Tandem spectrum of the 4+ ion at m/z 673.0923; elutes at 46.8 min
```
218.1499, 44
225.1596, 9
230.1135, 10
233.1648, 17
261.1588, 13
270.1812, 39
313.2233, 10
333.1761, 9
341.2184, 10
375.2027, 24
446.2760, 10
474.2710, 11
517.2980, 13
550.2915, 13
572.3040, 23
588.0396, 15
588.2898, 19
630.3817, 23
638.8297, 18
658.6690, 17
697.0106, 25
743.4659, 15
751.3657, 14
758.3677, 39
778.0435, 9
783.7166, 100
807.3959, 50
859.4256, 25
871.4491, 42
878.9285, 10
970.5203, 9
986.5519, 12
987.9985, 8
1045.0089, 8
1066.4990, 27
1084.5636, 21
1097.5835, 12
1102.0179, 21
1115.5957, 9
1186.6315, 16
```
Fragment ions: 218.1499 (y2 +AK); 333.1761 (y3 +D); 638.8297 (y11^2+); 658.6690 (y17^3+); 1045.0089 (y18^2+ +N[+0.9840]); 697.0106 (y18^3+); 751.3657 (y19^3+ +Y); 783.7166 (y20^3+ +P); 807.3959 (y21^3+ +A); 859.4256 (y23^3+ +GV); 270.1812 (b3 +LGV); 341.2184 (b4 +A); 313.2233 (a4)
Match: LGVAPYN[+0.9840]ESRPVELRPDFSLDDAK [60%]
Observed mass: 2688.340 Da

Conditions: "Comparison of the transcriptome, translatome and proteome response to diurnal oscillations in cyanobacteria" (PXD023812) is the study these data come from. Sample source (organism): Synechocystis sp. PCC 6803 substr. GT-I. Recorded for this sample: strain: PCC 6803 substrain GT-I; material: cells; medium: BG-11; setting: turbidostat photobioreactor, artificial day-night light regime, 7% CO2. Digestion protease: trypsin. The fragmentation method was HCD, and the measurements were made on Q Exactive HF.